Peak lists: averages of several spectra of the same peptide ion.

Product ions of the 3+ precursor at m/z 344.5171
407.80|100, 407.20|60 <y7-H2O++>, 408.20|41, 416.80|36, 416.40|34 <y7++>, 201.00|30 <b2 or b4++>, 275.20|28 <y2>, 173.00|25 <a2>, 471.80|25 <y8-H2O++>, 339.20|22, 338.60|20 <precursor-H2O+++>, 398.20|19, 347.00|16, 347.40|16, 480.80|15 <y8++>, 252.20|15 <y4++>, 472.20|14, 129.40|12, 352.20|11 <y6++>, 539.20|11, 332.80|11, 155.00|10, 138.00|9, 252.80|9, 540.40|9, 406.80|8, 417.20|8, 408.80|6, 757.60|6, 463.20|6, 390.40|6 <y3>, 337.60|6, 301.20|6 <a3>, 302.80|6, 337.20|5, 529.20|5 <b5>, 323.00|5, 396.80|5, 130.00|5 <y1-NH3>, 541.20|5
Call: AEQAEIDKK - 0.99
PTMs: none
Chemical formula: C43H74N12O17
Monoisotopic mass: 1030.5295 Da
Explained intensity: 42%
Cleavages seen: 6 of 8

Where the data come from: The biological source of the sample is Danio rerio. The fragments were produced by CID. Low-resolution MS/MS; allow 0.5 m/z on fragment masses.